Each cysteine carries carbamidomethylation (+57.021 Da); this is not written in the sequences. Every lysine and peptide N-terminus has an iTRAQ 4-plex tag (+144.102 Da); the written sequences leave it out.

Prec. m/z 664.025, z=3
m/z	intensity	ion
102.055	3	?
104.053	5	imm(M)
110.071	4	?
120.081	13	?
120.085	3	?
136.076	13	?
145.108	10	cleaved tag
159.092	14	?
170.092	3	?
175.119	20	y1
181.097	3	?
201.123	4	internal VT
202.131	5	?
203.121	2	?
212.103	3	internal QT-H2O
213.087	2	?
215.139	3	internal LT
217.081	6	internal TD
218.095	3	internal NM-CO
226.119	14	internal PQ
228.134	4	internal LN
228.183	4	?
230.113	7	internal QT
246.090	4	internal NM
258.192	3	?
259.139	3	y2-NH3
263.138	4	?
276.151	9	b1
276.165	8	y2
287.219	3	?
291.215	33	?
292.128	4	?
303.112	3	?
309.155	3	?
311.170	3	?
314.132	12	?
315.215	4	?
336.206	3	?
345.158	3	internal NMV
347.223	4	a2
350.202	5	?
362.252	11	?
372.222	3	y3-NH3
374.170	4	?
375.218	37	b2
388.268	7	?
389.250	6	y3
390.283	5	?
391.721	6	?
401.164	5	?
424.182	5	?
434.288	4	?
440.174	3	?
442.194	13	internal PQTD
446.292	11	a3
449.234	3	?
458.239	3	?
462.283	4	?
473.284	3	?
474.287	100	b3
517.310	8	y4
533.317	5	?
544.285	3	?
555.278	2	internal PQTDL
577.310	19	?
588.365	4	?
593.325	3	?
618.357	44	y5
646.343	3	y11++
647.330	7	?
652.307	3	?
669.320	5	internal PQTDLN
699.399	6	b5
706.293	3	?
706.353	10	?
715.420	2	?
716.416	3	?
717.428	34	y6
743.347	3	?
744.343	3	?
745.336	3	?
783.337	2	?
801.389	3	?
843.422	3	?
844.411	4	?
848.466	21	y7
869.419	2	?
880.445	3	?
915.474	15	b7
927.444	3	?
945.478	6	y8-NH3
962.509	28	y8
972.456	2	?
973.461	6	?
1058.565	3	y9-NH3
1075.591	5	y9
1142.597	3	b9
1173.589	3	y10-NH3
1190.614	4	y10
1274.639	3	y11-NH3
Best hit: MVVPQTDLNMVTQLTR
Probability correct: 0.99
Modifications: only the fixed ones; Elemental formula: C82[13C]3H148N23[15N]O26S2; Calculated mass: 1989.0509 Da; Intensity explained: 60%; Bond coverage: 14 of 15; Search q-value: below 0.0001; Source protein: Dynein, axonemal, heavy chain 10 (Dnah10, D3YYQ8); Organism: Mus musculus; Neutral mass: 1989.053 Da

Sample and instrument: The biological material was derived from Mus musculus. Sample conditions: material: sperm; itraq mix: Cmtm4 knockout and wild type. Proteins were digested with trypsin. Data acquired on Q Exactive.